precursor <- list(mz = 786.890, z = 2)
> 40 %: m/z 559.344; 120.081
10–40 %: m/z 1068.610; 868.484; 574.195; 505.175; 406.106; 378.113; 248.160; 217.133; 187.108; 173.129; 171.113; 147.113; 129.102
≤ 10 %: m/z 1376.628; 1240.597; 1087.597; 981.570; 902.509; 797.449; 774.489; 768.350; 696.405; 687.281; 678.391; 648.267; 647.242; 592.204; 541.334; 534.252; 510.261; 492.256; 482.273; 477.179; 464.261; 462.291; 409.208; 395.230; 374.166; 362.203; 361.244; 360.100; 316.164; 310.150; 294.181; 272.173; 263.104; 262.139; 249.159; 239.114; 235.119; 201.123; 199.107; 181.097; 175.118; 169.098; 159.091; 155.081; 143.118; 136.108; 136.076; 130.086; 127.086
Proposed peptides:
1. C(pyrocam)DFVSIATHPTITK: 70%
2. none of these: 30%
Annotated peaks: 120.08 imm(F), 129.10 y_1-H2O, 130.09 y_1-NH3, 147.11 y_1, 169.10 int. VS-H2O, 171.11 int. PT-CO, 173.13 int. SI-CO, 181.10 int. PT-H2O, 187.11 int. VS, 199.11 int. PT, 201.12 int. SI, 235.12 int. HP, 239.11 int. TH, 248.16 y_2, 263.10 int. DF, 310.15 int. ATH, 361.24 y_3, 378.11 a_3, 406.11 b_3, 462.29 y_4, 477.18 a_4, 505.18 b_4, 541.33 y_5-H2O, 559.34 y_5, 574.20 b_5-H2O, 592.20 b_5, 678.39 y_6-H2O, 687.28 b_6-H2O, 696.41 y_6, 797.45 y_7, 868.48 y_8, 981.57 y_9, 1068.61 y_10

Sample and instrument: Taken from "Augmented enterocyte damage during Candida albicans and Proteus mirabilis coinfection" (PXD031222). The study covers Candida albicans and Proteus mirabilis HI4320. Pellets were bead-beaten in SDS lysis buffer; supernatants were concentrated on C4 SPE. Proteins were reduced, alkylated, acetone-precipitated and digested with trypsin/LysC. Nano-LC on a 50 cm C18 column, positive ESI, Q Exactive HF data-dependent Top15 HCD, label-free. Experimental condition: strain: HI4320; medium: KBM cell culture medium; treatment: none (unconditioned medium); time: 5 h. Protein cleavage by trypsin. These spectra were measured on Q Exactive HF.